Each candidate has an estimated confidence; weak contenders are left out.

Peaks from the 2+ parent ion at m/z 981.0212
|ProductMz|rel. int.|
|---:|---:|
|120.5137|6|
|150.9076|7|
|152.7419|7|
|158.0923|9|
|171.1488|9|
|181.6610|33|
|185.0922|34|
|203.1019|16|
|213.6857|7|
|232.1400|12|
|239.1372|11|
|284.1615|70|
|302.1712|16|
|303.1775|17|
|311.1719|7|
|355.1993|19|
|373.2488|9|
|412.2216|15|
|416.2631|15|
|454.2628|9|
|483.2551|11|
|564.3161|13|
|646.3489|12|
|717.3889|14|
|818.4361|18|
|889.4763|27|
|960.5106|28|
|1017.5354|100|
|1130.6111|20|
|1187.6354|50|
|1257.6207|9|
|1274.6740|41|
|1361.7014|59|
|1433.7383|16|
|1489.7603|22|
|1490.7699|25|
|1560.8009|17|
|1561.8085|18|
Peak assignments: 232.1400 y2, 303.1775 y3, 416.2631 y4, 646.3489 y6, 717.3889 y7, 818.4361 y8, 889.4763 y9, 960.5106 y10, 1017.5354 y11, 1130.6111 y12, 1187.6354 y13, 1274.6740 y14, 1361.7014 y15, 1489.7603 y17, 1560.8009 y18, 203.1019 b2, 302.1712 b3, 158.0923 y1-NH3, 185.0922 b2-H2O, 284.1615 b3-H2O, 454.2628 b5-H2O, 1490.7699 y17+i, 1561.8085 y18+i
Peptide matches:
#1 TTVVAGASSGIGAATATELAGR (99%)
Calculated monoisotopic mass: 1960.0225 Da; Bond coverage: 17 of 21; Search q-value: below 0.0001; From protein: Probable oxidoreductase (Rv0765c, I6WZD9); Species: Mycobacterium tuberculosis; Residues whose order the peaks leave open: G6-A7, T17-E18, G21-R22

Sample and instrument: The origin of the sample is Mycobacterium tuberculosis H37Rv. Protease for the digest: trypsin. Measurements were performed with Orbitrap Eclipse as the instrument.